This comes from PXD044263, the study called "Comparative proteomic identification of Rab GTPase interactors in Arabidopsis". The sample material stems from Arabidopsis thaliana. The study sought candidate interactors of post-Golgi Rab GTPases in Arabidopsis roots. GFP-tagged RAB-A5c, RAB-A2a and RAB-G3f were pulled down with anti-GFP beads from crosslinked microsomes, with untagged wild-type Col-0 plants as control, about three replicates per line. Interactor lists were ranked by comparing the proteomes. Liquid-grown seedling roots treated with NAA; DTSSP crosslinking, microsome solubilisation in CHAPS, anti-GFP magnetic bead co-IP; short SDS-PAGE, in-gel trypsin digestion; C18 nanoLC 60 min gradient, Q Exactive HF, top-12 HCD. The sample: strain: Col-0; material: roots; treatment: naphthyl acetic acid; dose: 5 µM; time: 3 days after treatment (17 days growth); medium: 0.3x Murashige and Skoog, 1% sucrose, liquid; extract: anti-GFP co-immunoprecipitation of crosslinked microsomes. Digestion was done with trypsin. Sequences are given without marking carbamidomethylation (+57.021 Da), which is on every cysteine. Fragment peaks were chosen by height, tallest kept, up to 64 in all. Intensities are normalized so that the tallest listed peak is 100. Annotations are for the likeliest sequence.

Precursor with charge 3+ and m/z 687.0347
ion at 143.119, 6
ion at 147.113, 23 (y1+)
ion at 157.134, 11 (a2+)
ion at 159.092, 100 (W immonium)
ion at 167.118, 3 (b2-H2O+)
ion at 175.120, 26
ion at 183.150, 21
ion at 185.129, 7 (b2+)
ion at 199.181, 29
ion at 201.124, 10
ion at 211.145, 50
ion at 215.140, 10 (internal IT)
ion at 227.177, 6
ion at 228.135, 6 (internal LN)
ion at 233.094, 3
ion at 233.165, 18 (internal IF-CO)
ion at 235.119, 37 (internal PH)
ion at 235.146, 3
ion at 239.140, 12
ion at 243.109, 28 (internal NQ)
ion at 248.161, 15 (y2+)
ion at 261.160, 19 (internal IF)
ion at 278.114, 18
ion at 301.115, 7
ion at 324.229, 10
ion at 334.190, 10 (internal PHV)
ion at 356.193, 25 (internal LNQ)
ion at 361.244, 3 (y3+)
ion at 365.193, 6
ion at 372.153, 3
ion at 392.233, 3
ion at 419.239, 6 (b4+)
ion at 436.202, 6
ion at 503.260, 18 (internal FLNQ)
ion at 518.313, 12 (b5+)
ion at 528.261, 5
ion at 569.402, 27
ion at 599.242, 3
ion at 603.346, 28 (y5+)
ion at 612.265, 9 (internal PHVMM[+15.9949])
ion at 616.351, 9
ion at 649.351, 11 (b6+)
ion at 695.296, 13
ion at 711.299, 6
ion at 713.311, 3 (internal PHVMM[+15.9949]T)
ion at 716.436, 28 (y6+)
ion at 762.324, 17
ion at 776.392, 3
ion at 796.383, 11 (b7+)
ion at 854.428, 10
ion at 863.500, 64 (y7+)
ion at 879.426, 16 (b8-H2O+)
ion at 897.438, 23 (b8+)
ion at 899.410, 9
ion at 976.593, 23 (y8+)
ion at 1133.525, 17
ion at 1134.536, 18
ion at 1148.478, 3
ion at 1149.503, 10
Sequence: IAPHVMM[+15.9949]TWIFLNQITK (prob. 95%)
Modifications: oxidation on M7; Formula: C96H151N23O23S2; Precursor error: +1.4 ppm; Matched intensity: 61%; Bonds covered: 13 of 16; Observed mass: 2058.082 Da